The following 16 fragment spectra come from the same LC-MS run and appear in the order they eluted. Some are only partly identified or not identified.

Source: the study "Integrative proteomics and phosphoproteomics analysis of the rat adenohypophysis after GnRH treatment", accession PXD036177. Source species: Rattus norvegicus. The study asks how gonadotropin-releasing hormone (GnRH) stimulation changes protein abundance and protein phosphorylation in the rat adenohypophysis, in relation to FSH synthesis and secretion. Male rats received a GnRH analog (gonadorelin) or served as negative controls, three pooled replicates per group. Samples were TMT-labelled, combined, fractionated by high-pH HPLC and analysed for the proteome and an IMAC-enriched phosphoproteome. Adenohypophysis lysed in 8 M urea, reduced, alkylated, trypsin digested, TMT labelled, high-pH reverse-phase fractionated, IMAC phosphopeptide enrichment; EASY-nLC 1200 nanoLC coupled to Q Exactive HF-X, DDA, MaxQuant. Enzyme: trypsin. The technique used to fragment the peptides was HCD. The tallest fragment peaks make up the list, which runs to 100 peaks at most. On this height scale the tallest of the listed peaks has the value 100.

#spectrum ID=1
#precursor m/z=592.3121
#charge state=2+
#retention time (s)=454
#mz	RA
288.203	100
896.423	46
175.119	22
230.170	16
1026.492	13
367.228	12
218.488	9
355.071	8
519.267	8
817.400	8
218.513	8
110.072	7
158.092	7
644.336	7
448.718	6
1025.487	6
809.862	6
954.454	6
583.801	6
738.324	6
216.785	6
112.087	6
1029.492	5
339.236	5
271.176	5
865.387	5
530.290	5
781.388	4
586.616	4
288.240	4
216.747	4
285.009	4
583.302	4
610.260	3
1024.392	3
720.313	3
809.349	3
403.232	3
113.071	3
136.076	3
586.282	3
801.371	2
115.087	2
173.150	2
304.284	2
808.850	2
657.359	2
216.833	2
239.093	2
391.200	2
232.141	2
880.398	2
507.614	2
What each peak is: {"immonium H": 110.072, "immonium R-NH3": 112.087, "immonium Y": 136.076, "y1-NH3": 158.092, "y1": 175.119, "tag ion": 230.170, "y2-NH3": 271.176, "y2": 288.203, "a1": 339.236, "b1": 367.228, "b4 2+": 391.200, "y3": 403.232, "b5 2+": 448.718, "b2": 530.290, "p-H2O 2+": 583.302, "p-NH3 2+": 583.801, "b3": 644.336, "b4": 781.388, "y6": 817.400, "b5": 896.423}
Possible sequences:
1. [+229.1629]-HYNHDLR	98%

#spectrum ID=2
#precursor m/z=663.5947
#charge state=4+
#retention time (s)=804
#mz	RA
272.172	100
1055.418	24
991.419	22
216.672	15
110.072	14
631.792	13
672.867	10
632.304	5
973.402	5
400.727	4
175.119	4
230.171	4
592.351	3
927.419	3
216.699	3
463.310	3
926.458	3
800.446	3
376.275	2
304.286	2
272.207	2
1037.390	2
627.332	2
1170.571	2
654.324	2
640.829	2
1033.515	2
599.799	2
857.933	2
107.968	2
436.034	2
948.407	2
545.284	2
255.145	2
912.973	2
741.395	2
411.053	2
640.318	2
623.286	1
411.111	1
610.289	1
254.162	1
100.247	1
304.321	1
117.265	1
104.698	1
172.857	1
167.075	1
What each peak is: {"immonium H": 110.072, "tag ion": 230.171, "y1": 376.275, "y5 2+": 400.727, "y2": 463.310, "y3": 592.351, "b9 2+": 654.324, "y11 2+": 672.867, "y12 2+": 741.395, "y5": 800.446, "b14 2+": 857.933, "b15 2+": 926.458, "b7": 1033.515, "b8": 1170.571}
Possible sequences:
1. [+229.1629]-SLC[+57.0215]EQVSHHPPAAAHHAESK[+229.1629]	90%

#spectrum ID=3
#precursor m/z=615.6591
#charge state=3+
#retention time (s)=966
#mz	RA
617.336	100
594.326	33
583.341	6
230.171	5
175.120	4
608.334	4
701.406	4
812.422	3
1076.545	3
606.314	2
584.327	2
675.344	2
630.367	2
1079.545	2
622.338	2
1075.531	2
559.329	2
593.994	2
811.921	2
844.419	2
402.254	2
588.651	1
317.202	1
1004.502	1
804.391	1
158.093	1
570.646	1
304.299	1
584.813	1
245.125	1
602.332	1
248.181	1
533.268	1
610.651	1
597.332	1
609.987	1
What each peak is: {"y1-NH3": 158.093, "y1": 175.120, "tag ion": 230.171, "y2-NH3": 245.125, "a1": 317.202, "p-CH4SO 3+": 594.326, "p-NH3 3+": 609.987, "b5-NH3": 1075.531}
Possible sequences:
1. [+229.1629]-DK[+229.1629]EM[+15.9949]NSQIYSR	60%

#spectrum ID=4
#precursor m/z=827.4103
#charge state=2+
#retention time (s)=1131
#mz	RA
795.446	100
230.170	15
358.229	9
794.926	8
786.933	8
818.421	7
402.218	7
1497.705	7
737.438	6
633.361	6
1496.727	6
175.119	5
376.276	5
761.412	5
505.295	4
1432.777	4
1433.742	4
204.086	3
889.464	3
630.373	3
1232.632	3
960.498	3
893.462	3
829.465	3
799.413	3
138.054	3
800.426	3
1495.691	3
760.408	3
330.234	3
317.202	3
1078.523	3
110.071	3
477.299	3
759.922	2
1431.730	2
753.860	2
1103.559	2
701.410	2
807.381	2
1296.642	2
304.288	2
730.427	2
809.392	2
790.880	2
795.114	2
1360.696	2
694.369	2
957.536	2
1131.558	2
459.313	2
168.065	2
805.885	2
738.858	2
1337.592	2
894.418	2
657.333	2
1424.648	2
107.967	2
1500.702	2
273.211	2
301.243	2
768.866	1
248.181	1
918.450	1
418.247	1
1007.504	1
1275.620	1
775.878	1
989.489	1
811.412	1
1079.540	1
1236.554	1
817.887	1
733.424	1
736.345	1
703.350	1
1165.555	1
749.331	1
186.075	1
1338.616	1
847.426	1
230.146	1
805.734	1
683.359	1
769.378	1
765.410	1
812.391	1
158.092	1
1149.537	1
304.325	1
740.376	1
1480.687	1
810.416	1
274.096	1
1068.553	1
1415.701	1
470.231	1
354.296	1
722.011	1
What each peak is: {"y1-NH3": 158.092, "y1": 175.119, "tag ion": 230.170, "b1": 317.202, "b2": 418.247, "b5": 736.345, "y7": 760.408, "b6": 807.381, "y8": 847.426, "b7": 894.418, "y9": 918.450, "y10": 989.489, "b8": 1007.504, "b9": 1078.523, "y11": 1149.537, "b10": 1165.555, "y12": 1236.554, "b11-H2O": 1275.620, "y13": 1337.592}
Possible sequences:
1. [+229.1629]-STSC[+57.0215]AASLASQGER	90%

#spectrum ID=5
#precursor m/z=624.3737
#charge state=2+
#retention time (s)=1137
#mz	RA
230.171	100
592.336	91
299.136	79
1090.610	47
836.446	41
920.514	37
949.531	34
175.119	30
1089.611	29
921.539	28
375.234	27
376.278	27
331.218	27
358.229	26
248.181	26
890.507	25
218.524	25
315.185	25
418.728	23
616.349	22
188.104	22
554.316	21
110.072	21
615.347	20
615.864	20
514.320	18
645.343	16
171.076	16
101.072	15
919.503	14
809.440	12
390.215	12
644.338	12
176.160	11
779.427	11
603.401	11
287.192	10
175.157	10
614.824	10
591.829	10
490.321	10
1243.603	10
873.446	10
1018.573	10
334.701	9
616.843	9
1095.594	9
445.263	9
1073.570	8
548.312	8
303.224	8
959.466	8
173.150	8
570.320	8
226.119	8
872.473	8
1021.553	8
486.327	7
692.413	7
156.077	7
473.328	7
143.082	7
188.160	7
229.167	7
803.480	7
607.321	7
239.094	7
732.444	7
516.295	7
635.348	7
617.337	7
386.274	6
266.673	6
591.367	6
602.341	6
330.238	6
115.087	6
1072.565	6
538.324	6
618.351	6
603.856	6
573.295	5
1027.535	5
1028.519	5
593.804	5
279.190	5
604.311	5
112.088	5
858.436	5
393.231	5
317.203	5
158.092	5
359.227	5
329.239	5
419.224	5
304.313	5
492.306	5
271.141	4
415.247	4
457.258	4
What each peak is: {"immonium Q": 101.072, "tag ion": 230.171, "a1": 330.238, "b1": 358.229, "y1": 376.278, "b2": 445.263, "y2": 490.321, "b3": 516.295, "y3": 603.401, "p-NH3 2+": 615.864, "b4": 645.343, "y4": 732.444, "y5": 803.480, "b6": 872.473, "y6": 890.507}
Possible sequences:
1. [+229.1629]-QSAELNK[+229.1629]	90%

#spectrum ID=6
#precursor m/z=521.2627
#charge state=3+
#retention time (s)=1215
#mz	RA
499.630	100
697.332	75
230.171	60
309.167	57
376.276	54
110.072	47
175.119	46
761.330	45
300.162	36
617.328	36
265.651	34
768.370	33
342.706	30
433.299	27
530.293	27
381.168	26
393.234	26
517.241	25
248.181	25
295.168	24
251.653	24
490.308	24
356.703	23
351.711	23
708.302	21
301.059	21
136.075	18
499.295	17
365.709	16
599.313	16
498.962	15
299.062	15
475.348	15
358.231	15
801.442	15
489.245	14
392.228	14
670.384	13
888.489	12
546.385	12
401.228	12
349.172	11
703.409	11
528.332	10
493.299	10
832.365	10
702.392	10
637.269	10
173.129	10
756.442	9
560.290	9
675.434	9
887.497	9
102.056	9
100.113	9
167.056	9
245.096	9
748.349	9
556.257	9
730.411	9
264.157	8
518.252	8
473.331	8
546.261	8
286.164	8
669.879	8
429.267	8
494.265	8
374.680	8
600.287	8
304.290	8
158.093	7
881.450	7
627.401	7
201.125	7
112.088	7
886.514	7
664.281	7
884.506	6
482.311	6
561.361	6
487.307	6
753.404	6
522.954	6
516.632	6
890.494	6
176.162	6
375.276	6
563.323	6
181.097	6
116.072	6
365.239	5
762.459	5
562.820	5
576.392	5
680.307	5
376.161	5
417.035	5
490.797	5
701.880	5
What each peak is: {"immonium H": 110.072, "immonium R-NH3": 112.088, "immonium Y": 136.075, "y1-NH3": 158.093, "y1": 175.119, "tag ion": 230.171, "b2 2+": 265.651, "b3-H2O 2+": 300.162, "b3 2+": 309.167, "b4-H2O 2+": 356.703, "a1": 365.239, "b4 2+": 365.709, "b1": 393.234, "b2": 530.293, "b3-H2O": 599.313, "b3": 617.328, "b4": 730.411, "y6-CH4SO": 768.370, "y6": 832.365, "y7-CH4SO": 881.450}
Possible sequences:
1. [+229.1629]-YHSLSPM[+15.9949]YYR	90%

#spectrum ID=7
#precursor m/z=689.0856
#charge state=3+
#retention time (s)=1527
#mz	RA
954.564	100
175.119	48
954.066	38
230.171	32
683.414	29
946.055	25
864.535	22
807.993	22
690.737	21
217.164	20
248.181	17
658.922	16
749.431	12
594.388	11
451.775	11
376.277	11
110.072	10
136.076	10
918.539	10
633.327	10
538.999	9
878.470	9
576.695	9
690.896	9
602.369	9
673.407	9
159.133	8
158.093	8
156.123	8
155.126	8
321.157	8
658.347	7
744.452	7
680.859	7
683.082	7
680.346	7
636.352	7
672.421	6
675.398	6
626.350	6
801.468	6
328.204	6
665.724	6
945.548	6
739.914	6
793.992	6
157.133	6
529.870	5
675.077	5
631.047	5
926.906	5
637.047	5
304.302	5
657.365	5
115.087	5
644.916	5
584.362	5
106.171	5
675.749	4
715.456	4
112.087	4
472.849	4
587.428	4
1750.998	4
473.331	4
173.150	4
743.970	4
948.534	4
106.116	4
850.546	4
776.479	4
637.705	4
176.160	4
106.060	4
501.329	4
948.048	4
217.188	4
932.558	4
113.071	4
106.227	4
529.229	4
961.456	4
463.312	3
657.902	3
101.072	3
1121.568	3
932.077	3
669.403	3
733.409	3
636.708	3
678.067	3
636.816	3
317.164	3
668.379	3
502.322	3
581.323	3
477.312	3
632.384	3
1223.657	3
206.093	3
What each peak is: {"immonium Q": 101.072, "immonium R-NH3": 112.087, "immonium Y": 136.076, "y1-NH3": 158.093, "y1": 175.119, "tag ion": 230.171, "y2-NH3": 321.157, "b2 2+": 472.849, "b3 2+": 529.870, "b1": 587.428, "b4 2+": 594.388, "y5": 636.352, "b5 2+": 658.922, "p-H2O 3+": 683.082, "p-NH3 3+": 683.414, "b6 2+": 715.456, "y10 2+": 739.914, "b7 2+": 743.970, "y6": 749.431, "b8 2+": 807.993, "b9 2+": 864.535, "y7": 878.470, "b10 2+": 946.055, "y9": 1121.568}
Possible sequences:
1. [+229.1629]-K[+229.1629]K[+229.1629]NEELGQLYR	99%

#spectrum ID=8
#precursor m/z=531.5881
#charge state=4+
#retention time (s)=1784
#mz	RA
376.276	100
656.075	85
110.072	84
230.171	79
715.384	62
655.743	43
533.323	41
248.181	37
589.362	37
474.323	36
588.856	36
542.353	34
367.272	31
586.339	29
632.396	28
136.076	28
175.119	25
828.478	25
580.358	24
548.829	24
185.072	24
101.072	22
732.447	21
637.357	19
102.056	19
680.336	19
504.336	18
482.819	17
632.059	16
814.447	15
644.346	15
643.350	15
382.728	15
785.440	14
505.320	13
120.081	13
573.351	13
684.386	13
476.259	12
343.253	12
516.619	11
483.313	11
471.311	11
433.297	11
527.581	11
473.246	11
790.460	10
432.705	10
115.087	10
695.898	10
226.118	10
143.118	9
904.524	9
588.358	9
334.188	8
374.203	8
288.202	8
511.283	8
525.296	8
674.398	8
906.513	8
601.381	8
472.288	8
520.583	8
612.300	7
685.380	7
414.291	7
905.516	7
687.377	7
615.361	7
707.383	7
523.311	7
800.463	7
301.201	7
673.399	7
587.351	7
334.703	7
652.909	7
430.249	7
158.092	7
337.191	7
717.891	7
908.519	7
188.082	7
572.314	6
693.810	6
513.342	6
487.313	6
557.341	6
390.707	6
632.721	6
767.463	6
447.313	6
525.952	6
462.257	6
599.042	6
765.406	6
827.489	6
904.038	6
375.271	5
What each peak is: {"immonium Y": 136.076, "tag ion": 230.171, "y2 2+": 367.272, "y1": 376.276, "y4 2+": 474.323, "b4 2+": 482.819, "y5-NH3 2+": 523.311, "y6 2+": 580.358, "b6 2+": 588.856, "b3-H2O": 589.362, "b8 2+": 695.898}
Possible sequences:
1. [+229.1629]-TYLK[+229.1629]PDVDK[+229.1629]K[+229.1629]	90%

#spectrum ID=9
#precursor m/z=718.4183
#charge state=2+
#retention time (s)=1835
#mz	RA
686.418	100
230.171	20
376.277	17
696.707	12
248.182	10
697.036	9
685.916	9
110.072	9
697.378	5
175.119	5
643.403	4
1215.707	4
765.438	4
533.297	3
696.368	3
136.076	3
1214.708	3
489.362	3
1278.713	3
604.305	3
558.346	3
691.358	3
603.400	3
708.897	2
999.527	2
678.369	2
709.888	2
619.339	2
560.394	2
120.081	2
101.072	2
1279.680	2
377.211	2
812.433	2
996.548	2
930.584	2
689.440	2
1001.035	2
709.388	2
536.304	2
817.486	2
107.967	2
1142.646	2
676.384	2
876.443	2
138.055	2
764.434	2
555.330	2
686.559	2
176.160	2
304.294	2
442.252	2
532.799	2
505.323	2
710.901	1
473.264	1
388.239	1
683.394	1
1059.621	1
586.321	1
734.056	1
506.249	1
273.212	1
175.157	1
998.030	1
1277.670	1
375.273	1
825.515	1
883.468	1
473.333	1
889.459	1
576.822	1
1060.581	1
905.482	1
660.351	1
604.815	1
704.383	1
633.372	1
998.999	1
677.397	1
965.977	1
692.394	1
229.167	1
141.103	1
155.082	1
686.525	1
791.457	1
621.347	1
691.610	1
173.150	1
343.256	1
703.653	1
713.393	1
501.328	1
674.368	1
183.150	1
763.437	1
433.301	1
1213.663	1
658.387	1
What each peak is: {"immonium Q": 101.072, "tag ion": 230.171, "y1": 376.277, "b1": 377.211, "b2-CH4SO": 442.252, "y2": 489.362, "b2": 506.249, "y3": 560.394, "b3": 619.339, "b4-CH4SO": 683.394, "p-CH4SO 2+": 686.418, "y4": 689.440, "p-NH3 2+": 709.888, "b5-CH4SO": 812.433, "y5": 817.486, "b5": 876.443, "b6-CH4SO": 883.468, "y6": 930.584, "y7": 1059.621}
Possible sequences:
1. [+229.1629]-M[+15.9949]EIQEAIK[+229.1629]	90%

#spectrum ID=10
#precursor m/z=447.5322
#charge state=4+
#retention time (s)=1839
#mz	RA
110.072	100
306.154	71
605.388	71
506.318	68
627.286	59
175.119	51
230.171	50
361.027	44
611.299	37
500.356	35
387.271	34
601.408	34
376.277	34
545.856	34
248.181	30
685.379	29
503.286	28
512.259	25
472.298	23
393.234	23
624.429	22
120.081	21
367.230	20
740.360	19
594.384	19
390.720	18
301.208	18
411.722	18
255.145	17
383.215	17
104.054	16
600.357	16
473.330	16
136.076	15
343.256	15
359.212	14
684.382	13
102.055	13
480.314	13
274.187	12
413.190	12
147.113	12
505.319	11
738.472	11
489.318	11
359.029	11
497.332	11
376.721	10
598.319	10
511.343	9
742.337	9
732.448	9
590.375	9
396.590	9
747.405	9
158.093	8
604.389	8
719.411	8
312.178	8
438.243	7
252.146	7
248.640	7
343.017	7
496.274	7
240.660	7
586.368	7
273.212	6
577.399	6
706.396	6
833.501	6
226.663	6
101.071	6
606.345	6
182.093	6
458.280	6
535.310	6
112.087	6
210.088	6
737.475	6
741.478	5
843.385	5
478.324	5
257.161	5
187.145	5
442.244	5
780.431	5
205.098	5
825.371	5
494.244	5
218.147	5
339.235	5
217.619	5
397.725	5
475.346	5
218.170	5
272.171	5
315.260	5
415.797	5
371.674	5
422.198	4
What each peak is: {"immonium Q": 101.071, "immonium E": 102.055, "immonium Y": 136.076, "tag ion": 230.171, "b1": 359.212, "y1": 376.277, "y6 3+": 396.590, "y3 2+": 415.797, "b2": 472.298, "y2": 473.330, "y4 2+": 497.332, "y5 2+": 545.856, "y6 2+": 594.384, "b3": 600.357}
Possible sequences:
1. [+229.1629]-EIQPPYK[+229.1629]PK[+229.1629]	90%
Probably mixed in: [+229.1629]-HEDMTLLVR (3+), giving y1 175.119, y2 274.187, y3 387.271, b2 496.274, y4 500.356, y5 601.408, b3 611.299, y6 732.448, b4 742.337, b5 843.385

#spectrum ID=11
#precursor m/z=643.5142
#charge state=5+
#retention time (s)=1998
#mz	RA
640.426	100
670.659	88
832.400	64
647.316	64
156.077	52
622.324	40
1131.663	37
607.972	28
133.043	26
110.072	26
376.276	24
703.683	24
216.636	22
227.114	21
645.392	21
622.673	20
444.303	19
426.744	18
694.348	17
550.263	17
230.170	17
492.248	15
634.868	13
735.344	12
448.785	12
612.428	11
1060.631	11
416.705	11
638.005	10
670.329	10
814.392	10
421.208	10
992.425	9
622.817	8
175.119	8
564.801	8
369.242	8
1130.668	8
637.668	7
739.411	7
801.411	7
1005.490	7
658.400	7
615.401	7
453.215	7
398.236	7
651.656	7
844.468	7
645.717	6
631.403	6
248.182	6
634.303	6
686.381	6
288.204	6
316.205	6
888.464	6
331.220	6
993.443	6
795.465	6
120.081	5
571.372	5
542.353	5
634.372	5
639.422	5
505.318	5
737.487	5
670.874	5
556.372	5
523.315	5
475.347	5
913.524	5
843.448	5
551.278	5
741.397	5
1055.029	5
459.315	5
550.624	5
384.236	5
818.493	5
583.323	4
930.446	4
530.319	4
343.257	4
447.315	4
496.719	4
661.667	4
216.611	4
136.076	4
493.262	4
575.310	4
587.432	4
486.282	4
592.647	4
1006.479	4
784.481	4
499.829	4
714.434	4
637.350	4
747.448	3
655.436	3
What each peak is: {"immonium H": 110.072, "immonium C(cam)": 133.043, "y1": 175.119, "tag ion": 230.170, "y2": 288.204, "y7 2+": 416.705, "b4 2+": 448.785, "y8 2+": 496.719, "b12 3+": 550.624, "b1": 587.432, "b14 3+": 607.972, "y5": 634.303, "b15 3+": 651.656, "b16 3+": 670.659, "b9 2+": 670.874, "b17 3+": 703.683, "y6": 735.344, "b10 2+": 739.411, "y7-H2O": 814.392, "y7": 832.400, "y8": 992.425, "b16 2+": 1005.490, "b17 2+": 1055.029}
Possible sequences:
1. [+229.1629]-K[+229.1629]PPDAGGC[+57.0215]VHGDGDMGVLC[+57.0215]PTGC[+57.0215]ELR	99%

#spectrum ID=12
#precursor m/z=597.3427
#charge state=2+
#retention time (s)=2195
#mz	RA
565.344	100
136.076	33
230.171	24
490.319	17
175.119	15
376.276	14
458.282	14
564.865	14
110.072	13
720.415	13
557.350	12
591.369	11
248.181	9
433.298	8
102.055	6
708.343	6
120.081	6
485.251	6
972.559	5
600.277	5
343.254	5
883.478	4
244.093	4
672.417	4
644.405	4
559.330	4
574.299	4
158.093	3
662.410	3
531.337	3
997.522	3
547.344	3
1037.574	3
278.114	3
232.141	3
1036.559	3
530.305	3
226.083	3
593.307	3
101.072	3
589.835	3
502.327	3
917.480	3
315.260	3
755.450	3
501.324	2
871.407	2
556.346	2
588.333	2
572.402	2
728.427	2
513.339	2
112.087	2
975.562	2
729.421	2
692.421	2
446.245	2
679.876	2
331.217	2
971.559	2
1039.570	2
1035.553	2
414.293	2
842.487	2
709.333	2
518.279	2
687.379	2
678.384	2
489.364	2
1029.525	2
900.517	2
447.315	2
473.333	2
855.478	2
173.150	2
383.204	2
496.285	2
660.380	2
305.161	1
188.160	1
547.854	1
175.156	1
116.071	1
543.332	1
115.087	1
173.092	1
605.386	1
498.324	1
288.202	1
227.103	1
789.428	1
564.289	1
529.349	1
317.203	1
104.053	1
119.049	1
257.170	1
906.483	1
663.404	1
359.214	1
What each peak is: {"immonium E": 102.055, "immonium M": 104.053, "immonium R-NH3": 112.087, "y1-NH3": 158.093, "y1": 175.119, "tag ion": 230.171, "y2": 288.202, "b1": 317.203, "b2": 446.245, "a3": 531.337, "b3": 559.330, "p-CH4SO 2+": 565.344, "p-H2O 2+": 588.333, "b4": 672.417, "b5-CH4SO": 755.450, "b6-CH4SO": 842.487, "b6": 906.483}
Possible sequences:
1. [+229.1629]-SEILM[+15.9949]SLR	90%

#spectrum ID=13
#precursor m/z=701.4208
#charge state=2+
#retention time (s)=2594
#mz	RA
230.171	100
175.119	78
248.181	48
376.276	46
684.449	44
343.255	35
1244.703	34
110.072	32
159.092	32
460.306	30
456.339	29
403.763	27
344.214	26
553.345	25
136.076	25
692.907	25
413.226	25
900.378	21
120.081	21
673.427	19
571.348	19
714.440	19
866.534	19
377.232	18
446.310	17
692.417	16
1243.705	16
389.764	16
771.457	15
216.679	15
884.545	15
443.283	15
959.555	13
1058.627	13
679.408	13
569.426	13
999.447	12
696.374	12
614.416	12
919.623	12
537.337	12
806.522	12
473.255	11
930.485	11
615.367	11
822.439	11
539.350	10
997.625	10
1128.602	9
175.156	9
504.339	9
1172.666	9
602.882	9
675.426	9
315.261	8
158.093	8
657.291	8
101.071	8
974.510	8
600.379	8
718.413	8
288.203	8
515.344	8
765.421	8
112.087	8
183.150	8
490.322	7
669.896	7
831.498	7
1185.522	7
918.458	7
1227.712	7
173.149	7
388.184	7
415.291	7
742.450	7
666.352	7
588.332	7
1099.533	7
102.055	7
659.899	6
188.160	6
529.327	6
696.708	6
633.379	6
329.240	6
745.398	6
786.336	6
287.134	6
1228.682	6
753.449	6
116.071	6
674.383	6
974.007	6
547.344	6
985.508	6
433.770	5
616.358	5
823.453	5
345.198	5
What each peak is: {"immonium Q": 101.071, "immonium E": 102.055, "immonium R-NH3": 112.087, "y1-NH3": 158.093, "y1": 175.119, "tag ion": 230.171, "y2-NH3": 287.134, "b1": 344.214, "y3-NH3": 388.184, "a2": 415.291, "b2": 443.283, "b3": 571.348, "p-H2O 2+": 692.417, "p-NH3 2+": 692.907, "y6": 718.413, "b5-H2O": 753.449, "b5": 771.457, "y7": 831.498, "b6-H2O": 866.534, "b6": 884.545, "y8": 959.555, "b7": 997.625, "y9": 1058.627, "b9": 1227.712}
Possible sequences:
1. [+229.1629]-NVQLSLLTER	99%

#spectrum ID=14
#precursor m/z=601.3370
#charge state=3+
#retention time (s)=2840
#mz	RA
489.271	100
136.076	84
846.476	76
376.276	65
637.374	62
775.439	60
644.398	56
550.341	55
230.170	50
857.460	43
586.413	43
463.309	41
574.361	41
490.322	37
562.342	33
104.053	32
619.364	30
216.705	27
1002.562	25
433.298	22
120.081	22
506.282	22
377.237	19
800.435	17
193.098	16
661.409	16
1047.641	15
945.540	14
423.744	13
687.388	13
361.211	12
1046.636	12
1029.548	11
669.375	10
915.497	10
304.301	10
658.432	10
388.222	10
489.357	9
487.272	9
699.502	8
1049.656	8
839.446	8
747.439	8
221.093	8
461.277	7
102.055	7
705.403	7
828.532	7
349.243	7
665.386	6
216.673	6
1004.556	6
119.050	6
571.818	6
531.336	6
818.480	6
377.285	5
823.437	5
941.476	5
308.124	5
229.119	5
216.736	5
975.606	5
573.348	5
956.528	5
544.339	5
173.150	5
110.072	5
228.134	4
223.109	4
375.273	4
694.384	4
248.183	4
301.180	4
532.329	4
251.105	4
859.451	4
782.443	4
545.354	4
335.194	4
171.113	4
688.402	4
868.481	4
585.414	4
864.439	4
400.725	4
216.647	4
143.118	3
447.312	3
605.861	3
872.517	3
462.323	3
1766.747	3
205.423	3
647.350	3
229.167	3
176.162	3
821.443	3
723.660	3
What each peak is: {"immonium M": 104.053, "immonium F": 120.081, "immonium Y": 136.076, "int(AV-CO)": 143.118, "int(AV)": 171.113, "int(GY-CO)": 193.098, "int(GY)": 221.093, "int(YS-CO)": 223.109, "int(AVG)": 228.134, "tag ion": 230.170, "int(YS)": 251.105, "int(GYS)": 308.124, "a1": 349.243, "y1": 376.276, "b1": 377.237, "y5 2+": 400.725, "a2": 462.323, "y2": 463.309, "b2": 490.322, "y3-H2O": 532.329, "y3": 550.341, "y4-H2O": 619.364, "y4": 637.374, "b4": 644.398, "a5": 747.439, "b5": 775.439, "y5": 800.435, "a6": 818.480, "y6-H2O": 839.446, "b6": 846.476, "y6": 857.460, "b7": 945.540, "y7": 956.528, "b8": 1002.562}
Possible sequences:
1. [+229.1629]-FLPGMAVGYSSSK[+229.1629]	99%

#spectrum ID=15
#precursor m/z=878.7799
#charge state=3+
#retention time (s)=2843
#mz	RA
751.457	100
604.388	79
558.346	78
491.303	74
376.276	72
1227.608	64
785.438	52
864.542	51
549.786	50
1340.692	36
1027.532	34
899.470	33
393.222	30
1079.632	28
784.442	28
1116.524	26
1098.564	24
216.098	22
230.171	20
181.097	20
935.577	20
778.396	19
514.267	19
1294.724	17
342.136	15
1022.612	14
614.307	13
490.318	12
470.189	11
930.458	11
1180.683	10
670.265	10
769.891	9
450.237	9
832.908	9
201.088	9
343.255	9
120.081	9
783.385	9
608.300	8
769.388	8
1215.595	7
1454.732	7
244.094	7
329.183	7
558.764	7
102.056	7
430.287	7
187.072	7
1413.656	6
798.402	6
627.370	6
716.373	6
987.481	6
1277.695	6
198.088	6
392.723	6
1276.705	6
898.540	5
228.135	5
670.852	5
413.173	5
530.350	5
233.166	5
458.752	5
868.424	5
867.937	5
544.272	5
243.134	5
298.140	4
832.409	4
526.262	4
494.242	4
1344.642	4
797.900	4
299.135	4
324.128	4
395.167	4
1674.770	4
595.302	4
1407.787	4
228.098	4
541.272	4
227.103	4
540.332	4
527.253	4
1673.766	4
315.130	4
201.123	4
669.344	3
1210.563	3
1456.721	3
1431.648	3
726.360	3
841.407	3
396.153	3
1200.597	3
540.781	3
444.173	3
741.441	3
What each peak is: -
Possible sequences: none found
Part of the spectrum fits: [+229.1629]-LSQPEDQAEINTGSALFIDK[+229.1629] (3+), giving y1 376.276, b2 430.287, y2 491.303, b3 558.346, y3 604.388, y4 751.457, b5 784.442, y5 864.542, b6 899.470, y6 935.577, y7 1022.612, b7 1027.532, y8 1079.632, b8 1098.564, y9 1180.683, b9 1227.608, y10 1294.724, b10 1340.692, b11 1454.732

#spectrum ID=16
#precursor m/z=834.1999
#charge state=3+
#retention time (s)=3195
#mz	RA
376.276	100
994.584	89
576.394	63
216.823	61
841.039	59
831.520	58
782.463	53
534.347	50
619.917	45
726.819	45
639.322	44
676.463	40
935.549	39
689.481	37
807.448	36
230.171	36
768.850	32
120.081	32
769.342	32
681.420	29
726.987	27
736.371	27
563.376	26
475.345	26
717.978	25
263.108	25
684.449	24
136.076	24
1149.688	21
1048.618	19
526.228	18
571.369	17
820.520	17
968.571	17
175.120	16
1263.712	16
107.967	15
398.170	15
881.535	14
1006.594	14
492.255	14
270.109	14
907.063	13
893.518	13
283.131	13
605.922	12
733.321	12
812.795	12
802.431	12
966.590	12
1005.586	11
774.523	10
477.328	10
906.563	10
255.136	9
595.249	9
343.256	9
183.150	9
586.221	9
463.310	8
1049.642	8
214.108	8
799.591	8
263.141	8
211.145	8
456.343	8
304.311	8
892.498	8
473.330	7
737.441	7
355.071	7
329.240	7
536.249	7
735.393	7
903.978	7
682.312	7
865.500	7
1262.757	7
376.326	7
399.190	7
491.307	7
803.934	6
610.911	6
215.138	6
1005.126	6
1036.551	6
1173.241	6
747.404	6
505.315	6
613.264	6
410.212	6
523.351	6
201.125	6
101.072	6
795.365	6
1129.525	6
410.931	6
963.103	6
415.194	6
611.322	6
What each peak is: {"tag ion": 230.171, "b1": 329.240, "y1": 376.276, "y2": 475.345, "b7 2+": 563.376, "y3": 576.394, "b8-H2O 2+": 610.911, "b8 2+": 619.917, "b9 2+": 676.463, "y4": 689.481, "b10-H2O 2+": 717.978, "b10 2+": 726.987, "b11-H2O 2+": 774.523, "b3": 799.591, "y5": 820.520, "b12 2+": 841.039, "b13 2+": 906.563, "b13 2+ 13C": 907.063, "y6": 935.549, "b14 2+": 963.103, "b15-NH3 2+": 1005.126, "y7": 1048.618, "y8": 1149.688, "y9": 1262.757}
Possible sequences:
1. [+229.1629]-VK[+229.1629]IPAGTILTLDMLTVK[+229.1629]	99%